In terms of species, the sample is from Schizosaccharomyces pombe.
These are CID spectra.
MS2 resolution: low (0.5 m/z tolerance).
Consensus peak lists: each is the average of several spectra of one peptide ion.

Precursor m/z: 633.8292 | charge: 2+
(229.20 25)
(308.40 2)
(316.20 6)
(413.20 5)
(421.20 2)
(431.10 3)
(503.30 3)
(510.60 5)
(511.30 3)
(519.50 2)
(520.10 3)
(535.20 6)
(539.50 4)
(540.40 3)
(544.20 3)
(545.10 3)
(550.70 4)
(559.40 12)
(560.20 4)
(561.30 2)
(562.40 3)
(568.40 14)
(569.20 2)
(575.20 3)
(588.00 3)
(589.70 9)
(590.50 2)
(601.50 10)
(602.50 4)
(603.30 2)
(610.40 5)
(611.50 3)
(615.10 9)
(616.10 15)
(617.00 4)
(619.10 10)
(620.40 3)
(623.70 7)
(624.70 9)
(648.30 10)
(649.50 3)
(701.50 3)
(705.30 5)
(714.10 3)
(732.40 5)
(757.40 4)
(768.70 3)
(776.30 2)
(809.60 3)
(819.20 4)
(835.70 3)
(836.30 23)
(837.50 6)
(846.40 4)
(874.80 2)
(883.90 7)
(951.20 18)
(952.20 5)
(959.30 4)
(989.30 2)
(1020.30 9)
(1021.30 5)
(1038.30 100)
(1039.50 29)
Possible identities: {"AVHINLGMDSPI": "firm, 99%"}
Mods: none
Molecular formula: C55H91N15O17S
Calculated mass: 1265.6438 Da
Explained intensity: 62%
Bonds covered: 9 of 11
Protein match: Putative aldehyde dehydrogenase-like protein C9E9.09c (SPAC9E9.09c, O14293)
Residues: 492-503
Species: Schizosaccharomyces pombe
Peaks accounted for:
229.20: y2
316.20: y3
413.20: y4-H2O
421.20: b4
431.10: y4
535.20: b5
544.20: y5-H2O
568.40: b11++
619.10: y6
624.70: precursor-H2O++
648.30: b6
705.30: b7
732.40: y7
836.30: b8
846.40: y8
951.20: b9
952.20: b9 isotope
959.30: y9
1020.30: b10-H2O
1038.30: b10
1039.50: b10 isotope